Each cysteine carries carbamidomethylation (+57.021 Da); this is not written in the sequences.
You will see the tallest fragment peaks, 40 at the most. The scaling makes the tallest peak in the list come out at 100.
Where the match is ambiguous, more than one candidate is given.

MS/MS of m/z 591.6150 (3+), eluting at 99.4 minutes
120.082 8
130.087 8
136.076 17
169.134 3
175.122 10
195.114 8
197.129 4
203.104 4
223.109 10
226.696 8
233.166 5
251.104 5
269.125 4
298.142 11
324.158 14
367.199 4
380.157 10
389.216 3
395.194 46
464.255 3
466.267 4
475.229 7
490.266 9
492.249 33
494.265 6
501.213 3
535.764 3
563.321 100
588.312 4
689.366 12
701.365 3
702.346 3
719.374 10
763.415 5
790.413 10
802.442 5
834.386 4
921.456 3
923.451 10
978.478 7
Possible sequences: {"TTGMGAIYGMAQTTVDR": "confident, 99%"}
PTMs: none
Calculated mass: 1771.8233 Da
Matched intensity: 22%
Bonds covered: 8 of 16
Order not shown by the fragments: G3-Y8, Q12-T13, V15-D16
Assignments:
175.122  y1
389.216  y3
195.114  y3^2+
490.266  y4
719.374  y6
790.413  y7
921.456  y8
978.478  y9
203.104  b2
701.365  y6-H2O
702.346  y6-NH3
501.213  b6-H2O
834.386  b9-H2O
136.076  Y immonium

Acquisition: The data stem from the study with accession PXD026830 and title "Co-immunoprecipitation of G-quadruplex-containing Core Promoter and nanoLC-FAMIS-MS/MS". Species: Homo sapiens. The sample: strain: HEK293T; material: nuclear extract; extract: pull-down with biotinylated G4-containing core promoter DNA; treatment: vehicle (DMSO). Cleaved with trypsin. Instrument: Orbitrap Exploris 480, HCD.